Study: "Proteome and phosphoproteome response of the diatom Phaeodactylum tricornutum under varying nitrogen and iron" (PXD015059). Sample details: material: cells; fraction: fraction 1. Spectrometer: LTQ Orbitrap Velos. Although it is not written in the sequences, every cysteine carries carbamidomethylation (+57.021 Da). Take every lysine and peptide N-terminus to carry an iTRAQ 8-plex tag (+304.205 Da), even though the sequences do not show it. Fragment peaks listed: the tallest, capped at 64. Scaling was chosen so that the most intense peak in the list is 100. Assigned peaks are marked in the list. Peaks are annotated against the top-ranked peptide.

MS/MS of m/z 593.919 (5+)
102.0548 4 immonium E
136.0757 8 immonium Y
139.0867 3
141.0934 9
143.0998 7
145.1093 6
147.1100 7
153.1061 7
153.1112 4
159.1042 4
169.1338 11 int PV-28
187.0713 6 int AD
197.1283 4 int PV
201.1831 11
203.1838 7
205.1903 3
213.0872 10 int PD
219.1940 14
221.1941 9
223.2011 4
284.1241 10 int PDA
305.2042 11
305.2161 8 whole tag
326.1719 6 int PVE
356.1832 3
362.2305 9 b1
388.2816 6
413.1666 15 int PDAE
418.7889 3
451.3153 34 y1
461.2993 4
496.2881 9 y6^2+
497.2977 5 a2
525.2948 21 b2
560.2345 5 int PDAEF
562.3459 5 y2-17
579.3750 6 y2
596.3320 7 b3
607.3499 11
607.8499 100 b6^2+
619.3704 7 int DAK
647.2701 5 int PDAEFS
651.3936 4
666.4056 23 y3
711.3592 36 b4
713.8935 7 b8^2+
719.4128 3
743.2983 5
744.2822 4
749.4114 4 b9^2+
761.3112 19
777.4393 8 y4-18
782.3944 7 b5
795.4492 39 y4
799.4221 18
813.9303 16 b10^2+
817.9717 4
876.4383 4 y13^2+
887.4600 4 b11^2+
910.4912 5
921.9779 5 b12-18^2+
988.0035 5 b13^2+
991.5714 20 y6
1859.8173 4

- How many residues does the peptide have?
  Number of residues: 19.

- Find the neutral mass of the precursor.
  The m/z less the proton mass (1.00728), all multiplied by 5, is 2964.559 Da.

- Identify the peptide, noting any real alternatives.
  GYADAKPDAEFSNPVESQK (prob. 99%)

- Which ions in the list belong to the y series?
  y1, y2, y3, y4, y6 and y13.

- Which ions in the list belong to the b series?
  b1, b2, b3, b4, b5, b6, b8, b9, b10, b11 and b13.

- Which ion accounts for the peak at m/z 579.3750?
  m/z 579.3750 is assigned as y2, that is, the last 2 residues (QK), charge 1+.